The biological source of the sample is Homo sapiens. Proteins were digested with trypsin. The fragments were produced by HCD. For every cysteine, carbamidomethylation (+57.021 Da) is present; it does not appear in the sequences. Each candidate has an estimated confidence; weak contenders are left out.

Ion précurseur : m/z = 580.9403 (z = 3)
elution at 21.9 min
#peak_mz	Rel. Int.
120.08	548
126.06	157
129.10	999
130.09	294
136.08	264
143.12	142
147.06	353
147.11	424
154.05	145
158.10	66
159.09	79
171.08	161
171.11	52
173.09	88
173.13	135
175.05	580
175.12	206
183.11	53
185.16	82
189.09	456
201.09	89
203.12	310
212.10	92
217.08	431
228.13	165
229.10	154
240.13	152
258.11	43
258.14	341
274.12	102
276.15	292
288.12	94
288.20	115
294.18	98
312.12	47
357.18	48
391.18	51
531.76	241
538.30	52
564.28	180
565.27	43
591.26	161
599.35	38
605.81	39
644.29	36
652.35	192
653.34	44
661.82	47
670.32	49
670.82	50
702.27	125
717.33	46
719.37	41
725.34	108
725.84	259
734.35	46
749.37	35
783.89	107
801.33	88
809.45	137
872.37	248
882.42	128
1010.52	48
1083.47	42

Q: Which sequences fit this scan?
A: [Carbamyl]-MVQEAEKYKAEDEK
Match probability: 0.99

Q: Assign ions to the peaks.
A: y1-H2O = 129.10, y1-NH3 = 130.09, imm Y = 136.08, a1 = 147.06, y1 = 147.11, b1 = 175.05, y2-H2O = 258.14, b2 = 274.12, y2 = 276.15, int(VQE) = 357.18, y3 = 391.18, y5 = 591.26, y10++ = 605.81, y11-NH3++ = 661.82, y11++ = 670.32, y11++ isotope = 670.82, y6 = 719.37, y12-H2O++ = 725.34, y12-NH3++ = 725.84, y12++ = 734.35, y13++ = 783.89, y7 = 882.42, y8 = 1010.52

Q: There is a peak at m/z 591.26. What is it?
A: The ion y5 gives the peak at m/z 591.26; it corresponds to the last 5 residues (AEDEK), charge 1+.

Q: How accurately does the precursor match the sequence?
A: The calculated m/z is 580.9418, so the error is -2.6 ppm.